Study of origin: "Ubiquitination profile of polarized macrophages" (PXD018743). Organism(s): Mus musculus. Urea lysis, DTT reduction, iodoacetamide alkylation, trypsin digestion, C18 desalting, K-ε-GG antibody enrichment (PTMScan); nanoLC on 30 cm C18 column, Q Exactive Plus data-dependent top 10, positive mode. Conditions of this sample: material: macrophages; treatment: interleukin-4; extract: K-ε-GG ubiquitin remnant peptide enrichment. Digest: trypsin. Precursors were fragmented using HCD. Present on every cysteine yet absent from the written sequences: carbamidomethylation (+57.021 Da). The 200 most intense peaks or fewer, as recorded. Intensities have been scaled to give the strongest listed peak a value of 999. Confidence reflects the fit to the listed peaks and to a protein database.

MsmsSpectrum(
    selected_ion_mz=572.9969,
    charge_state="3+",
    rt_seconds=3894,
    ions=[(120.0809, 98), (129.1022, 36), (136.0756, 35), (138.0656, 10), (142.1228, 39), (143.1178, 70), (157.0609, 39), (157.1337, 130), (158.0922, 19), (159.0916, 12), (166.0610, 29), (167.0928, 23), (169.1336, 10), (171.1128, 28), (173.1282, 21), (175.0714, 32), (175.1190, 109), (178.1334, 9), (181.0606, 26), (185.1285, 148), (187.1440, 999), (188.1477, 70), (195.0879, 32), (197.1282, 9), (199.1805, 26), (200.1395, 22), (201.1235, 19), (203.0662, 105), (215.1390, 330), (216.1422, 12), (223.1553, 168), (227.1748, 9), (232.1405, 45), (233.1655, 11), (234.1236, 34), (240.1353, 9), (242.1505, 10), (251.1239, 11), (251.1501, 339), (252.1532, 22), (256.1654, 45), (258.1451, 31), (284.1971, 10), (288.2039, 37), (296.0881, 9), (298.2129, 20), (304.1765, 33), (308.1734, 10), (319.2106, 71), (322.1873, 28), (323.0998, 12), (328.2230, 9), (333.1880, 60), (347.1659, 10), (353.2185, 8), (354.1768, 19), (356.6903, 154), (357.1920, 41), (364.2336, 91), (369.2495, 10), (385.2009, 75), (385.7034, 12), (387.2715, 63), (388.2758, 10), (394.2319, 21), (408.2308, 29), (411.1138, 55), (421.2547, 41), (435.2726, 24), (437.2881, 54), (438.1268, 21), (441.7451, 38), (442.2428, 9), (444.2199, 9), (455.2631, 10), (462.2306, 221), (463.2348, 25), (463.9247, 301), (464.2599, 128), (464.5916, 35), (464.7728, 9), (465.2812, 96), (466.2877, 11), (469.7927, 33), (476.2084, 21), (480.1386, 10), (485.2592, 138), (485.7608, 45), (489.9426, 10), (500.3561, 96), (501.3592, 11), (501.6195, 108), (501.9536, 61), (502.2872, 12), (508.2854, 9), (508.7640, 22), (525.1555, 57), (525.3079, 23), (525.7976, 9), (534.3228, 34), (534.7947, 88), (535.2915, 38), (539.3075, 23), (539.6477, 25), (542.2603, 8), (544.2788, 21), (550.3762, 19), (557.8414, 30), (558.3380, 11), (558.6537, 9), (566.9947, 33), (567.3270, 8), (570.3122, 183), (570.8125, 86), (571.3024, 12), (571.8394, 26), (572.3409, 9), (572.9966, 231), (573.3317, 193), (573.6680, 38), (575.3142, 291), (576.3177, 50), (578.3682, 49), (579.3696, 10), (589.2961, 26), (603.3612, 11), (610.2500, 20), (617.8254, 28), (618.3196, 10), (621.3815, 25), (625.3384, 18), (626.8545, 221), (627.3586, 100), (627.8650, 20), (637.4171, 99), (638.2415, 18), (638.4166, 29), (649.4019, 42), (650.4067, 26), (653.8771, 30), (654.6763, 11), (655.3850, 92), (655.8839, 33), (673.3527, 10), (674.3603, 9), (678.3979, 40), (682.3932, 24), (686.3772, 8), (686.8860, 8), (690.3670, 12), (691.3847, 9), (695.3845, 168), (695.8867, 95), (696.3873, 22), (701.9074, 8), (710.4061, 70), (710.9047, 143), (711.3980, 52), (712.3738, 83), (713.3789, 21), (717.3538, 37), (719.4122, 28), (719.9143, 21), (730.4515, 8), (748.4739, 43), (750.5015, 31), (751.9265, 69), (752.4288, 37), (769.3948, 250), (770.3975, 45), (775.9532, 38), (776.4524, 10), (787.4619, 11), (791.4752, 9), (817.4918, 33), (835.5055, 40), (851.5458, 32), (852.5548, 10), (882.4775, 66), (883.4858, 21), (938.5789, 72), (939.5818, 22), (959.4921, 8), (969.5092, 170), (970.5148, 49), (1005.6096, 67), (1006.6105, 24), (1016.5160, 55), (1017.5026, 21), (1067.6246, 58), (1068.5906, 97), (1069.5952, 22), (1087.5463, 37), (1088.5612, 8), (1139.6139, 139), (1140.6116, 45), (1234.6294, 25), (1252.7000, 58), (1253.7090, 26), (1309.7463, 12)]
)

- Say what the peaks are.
  175.1190 y1 +R, 333.1880 y3 +SA, 462.2306 y4 +E, 575.3142 y5 +L, 712.3738 y6 +H, 356.6903 y6 2+, 769.3948 y7 +G, 385.2009 y7 2+, 882.4775 y8 +L, 441.7451 y8 2+, 969.5092 y9 +S, 485.2592 y9 2+, 534.7947 y10 2+ +V, 1139.6139 y11 +A, 570.3122 y11 2+, 1252.7000 y12 +L, 626.8545 y12 2+, 695.3845 y13 2+ +H, 463.9247 y13 3+, 751.9265 y14 2+ +L, 501.6195 y14 3+, 215.1390 b2 +TL, 328.2230 b3 +L, 465.2812 b4 +H, 578.3682 b5 +L, 649.4019 b6 +A, 748.4739 b7 +V, 835.5055 b8 +S, 1005.6096 b10 +LG, 158.0922 y1-NH3, 444.2199 y4-H2O, 686.3772 y13-H2O 2+, 197.1282 b2-H2O, 817.4918 b8-H2O, 187.1440 a2, 437.2881 a4, 566.9947 p-H2O 3+, 572.9966 p 3+, 143.1178 internal AV-CO, 157.1337 internal LA-CO, 167.0928 internal GH-CO, 171.1128 internal AV, 173.1282 internal SL-CO, 185.1285 internal LA, 195.0879 internal GH, 199.1805 internal LL-CO, 201.1235 internal SL, 223.1553 internal LH-CO, 227.1748 internal LL, 240.1353 internal AVS-H2O, 251.1501 internal LH, 258.1451 internal AVS, 284.1971 internal LAV, 308.1734 internal LGH, 322.1873 internal HLA, 364.2336 internal LLH, 421.2547 internal HLAV, 435.2726 internal LHLA, 188.1477 a2 isotope, 216.1422 b2 isotope, 252.1532 internal LH isotope, 357.1920 y6 2+ isotope, 385.7034 y7 2+ isotope, 442.2428 y8 2+ isotope, 463.2348 y4 isotope, 464.2599 y13 3+ isotope, 464.5916 y13 3+ 2nd isotope, 466.2877 b4 isotope, 485.7608 y9 2+ isotope, 501.9536 y14 3+ isotope, 502.2872 y14 3+ 2nd isotope, 535.2915 y10 2+ isotope, 567.3270 p-H2O 3+ isotope, 570.8125 y11 2+ isotope, 573.3317 p 3+ isotope, 573.6680 p 3+ 2nd isotope, 576.3177 y5 isotope, 579.3696 b5 isotope, 627.3586 y12 2+ isotope, 627.8650 y12 2+ 2nd isotope, 650.4067 b6 isotope, 695.8867 y13 2+ isotope, 696.3873 y13 2+ 2nd isotope, 713.3789 y6 isotope, 752.4288 y14 2+ isotope, 770.3975 y7 isotope, 883.4858 y8 isotope, 970.5148 y9 isotope, 1006.6105 b10 isotope, 1140.6116 y11 isotope, 1253.7090 y12 isotope

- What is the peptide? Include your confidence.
  TLLHLAVSLGHLESAR - 99%